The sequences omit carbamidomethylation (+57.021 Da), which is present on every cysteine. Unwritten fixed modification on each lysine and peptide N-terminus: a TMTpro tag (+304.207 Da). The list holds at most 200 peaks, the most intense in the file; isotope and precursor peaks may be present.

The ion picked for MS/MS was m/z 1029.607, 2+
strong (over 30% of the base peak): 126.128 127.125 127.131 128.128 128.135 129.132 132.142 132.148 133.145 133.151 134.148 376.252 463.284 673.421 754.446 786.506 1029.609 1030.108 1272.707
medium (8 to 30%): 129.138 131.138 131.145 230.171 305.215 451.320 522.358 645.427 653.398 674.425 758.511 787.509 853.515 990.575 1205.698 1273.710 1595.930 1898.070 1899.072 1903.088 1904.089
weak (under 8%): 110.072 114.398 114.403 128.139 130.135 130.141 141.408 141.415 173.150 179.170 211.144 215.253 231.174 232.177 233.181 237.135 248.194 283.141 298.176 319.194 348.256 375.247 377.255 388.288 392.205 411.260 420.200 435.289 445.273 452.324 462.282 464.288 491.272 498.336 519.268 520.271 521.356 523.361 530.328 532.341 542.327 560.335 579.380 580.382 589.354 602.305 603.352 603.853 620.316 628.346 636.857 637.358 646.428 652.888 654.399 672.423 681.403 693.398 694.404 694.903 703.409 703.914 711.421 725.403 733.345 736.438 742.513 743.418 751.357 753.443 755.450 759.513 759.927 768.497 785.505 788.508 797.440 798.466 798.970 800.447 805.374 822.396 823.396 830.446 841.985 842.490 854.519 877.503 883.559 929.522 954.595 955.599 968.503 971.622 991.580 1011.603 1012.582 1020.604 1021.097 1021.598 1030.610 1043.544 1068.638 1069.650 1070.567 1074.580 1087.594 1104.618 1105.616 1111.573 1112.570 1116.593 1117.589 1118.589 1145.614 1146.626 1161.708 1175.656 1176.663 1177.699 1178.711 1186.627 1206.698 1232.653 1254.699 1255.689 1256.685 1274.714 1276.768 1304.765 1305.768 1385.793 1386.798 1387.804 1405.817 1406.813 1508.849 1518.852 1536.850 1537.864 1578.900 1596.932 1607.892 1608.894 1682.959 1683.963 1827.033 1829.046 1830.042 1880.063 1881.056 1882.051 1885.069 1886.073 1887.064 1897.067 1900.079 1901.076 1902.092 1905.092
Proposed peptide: ASPLLPANHVTMAK
Conf.: 99%
Other candidates: none found
Theoretical neutral mass: 2057.1953 Da | Share of listed intensity explained: 87% | Bond coverage: 13 of 13 | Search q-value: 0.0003 | Protein: Isoleucine--tRNA ligase, mitochondrial (IARS2, Q9NSE4) | Protein's organism: Homo sapiens | Stretches of unproven order: none
Identified fragments: 110.072: immonium H, 126.128: reporter ion, 127.125: reporter ion, 127.131: reporter ion, 128.128: reporter ion, 128.135: reporter ion, 128.139: reporter ion, 129.132: reporter ion, 129.138: reporter ion, 130.135: reporter ion, 130.141: reporter ion, 131.138: reporter ion, 131.145: reporter ion, 132.142: reporter ion, 132.148: reporter ion, 133.145: reporter ion, 133.151: reporter ion, 134.148: reporter ion, 211.144: internal PL, 237.135: internal HV, 283.141: internal PAN, 298.176: internal SPL, 305.215: whole tag, 348.256: a1, 376.252: b1, 377.255: b1 M+1, 411.260: internal SPLL, 420.200: internal PANH, 435.289: a2, 445.273: b2-H2O, 451.320: y1, 452.324: y1 M+1, 463.284: b2, 464.288: b2 M+1, 519.268: internal PANHV, 520.271: internal PANHV M+1, 522.358: y2, 523.361: y2 M+1, 532.341: a3, 542.327: b3-H2O, 560.335: b3, 603.352: b9^2, 603.853: b9^2 M+1, 620.316: internal PANHVT, 628.346: y9-NH3^2, 636.857: y9^2, 637.358: y9^2 M+1, 645.427: a4, 646.428: a4 M+1, 652.888: b10^2, 653.398: y3, 654.399: y3 M+1, 673.421: b4, 674.425: b4 M+1, 693.398: y10^2, 694.404: b11-H2O^2, 694.903: b11-H2O^2 M+1, 703.409: b11^2, 703.914: b11^2 M+1, 736.438: y4-H2O, 754.446: y4, 755.450: y4 M+1, 758.511: a5, 759.513: a5 M+1, 759.927: b12-H2O^2, 768.497: b5-H2O, 786.506: b5, 787.509: b5 M+1, 788.508: b5 M+2, 798.466: y12^2, 798.970: y12^2 M+1, 841.985: y13^2, 842.490: y13^2 M+1, 853.515: y5, 854.519: y5 M+1, 883.559: b6, 954.595: b7, 955.599: b7 M+1, 990.575: y6, 991.580: y6 M+1, 1020.604: precursor-H2O^2, 1021.097: precursor-NH3^2, 1021.598: precursor-NH3^2 M+1, 1029.609: precursor^2, 1030.108: precursor^2 M+1, 1030.610: precursor^2 M+2, 1068.638: b8, 1069.650: b8 M+1, 1087.594: y7-NH3, 1104.618: y7, 1105.616: y7 M+1, 1175.656: y8, 1176.663: y8 M+1, 1177.699: a9, 1178.711: a9 M+1, 1205.698: b9, 1206.698: b9 M+1, 1254.699: y9-H2O, 1255.689: y9-NH3, 1256.685: y9-NH3 M+1, 1272.707: y9, 1273.710: y9 M+1, 1274.714: y9 M+2, 1276.768: a10, 1304.765: b10, 1305.768: b10 M+1, 1385.793: y10, 1386.798: y10 M+1, 1387.804: y10 M+2, 1405.817: b11, 1406.813: b11 M+1, 1518.852: b12-H2O, 1536.850: b12, 1537.864: b12 M+1, 1578.900: y12-NH3, 1595.930: y12, 1596.932: y12 M+1, 1607.892: b13, 1608.894: b13 M+1, 1682.959: y13, 1683.963: y13 M+1

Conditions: The material is from Homo sapiens. Conditions of this sample: material: cells; health: childhood B cell precursor acute lymphoblastic leukemia; extract: soluble protein after heat treatment; fraction: 57. Digested with trypsin. Spectra were recorded on Q Exactive HF using HCD fragmentation.